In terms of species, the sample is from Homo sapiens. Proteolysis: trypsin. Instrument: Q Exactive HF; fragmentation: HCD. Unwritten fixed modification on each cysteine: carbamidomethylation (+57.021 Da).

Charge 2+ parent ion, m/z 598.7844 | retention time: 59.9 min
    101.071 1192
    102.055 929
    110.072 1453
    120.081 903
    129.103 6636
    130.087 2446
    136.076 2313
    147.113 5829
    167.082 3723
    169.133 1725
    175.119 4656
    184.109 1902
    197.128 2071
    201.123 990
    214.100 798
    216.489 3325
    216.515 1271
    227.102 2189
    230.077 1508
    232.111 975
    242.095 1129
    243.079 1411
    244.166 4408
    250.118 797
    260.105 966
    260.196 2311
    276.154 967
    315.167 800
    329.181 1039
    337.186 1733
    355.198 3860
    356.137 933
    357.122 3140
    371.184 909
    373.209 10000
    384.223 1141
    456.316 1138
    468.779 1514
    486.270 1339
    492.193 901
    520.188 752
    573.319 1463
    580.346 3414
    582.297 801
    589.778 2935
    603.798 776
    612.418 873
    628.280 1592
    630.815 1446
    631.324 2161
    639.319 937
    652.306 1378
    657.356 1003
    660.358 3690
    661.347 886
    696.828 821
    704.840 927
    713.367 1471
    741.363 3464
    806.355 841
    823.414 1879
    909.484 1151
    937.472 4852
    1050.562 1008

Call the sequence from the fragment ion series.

The precursor, m/z 598.7844 with charge state 2+, has neutral mass 1195.554 Da.

y series, read from the C-terminus, starting from water plus a proton (19.018):
y1 147.113: +128.095 = K
y2 276.154: +129.041 = E
y3 373.209: +97.055 = P
y5 573.319: +200.110 = perhaps L/I + S, or T + V (order unknown)
y6 660.358: +87.039 = S
y7 823.414: +163.056 = Y
y8 937.472: +114.058 = N
Interval from the last y ion to the full peptide (MH+): 259.09 = perhaps C(+57.02) + V, or M + Q (order unknown)

These steps get as far as {259.09}NYS{200.110}PEK, leaving the gaps open.

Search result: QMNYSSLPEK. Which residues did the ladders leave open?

259.09 Da is QM, whose residues add up to 259.099.
200.110 Da is SL, whose residues add up to 200.116.
The whole peptide comes to 1195.554 Da, against 1195.554 measured.

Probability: 99%
Ion assignments: 101.071: a1 | 102.055: imm. E | 129.103: y1-18 | 130.087: y1-17 | 136.076: imm. Y | 147.113: y1 | 201.123: SL internal | 227.102: PE internal | 232.111: a2 | 242.095: b2-18 | 243.079: b2-17 | 260.105: b2 | 276.154: y2 | 355.198: y3-18 | 356.137: b3-18 | 357.122: b3-17 | 373.209: y3 | 520.188: b4-17 | 573.319: y5 | 589.778: prec-18^2 | 660.358: y6 | 806.355: b7-18 | 823.414: y7 | 937.472: y8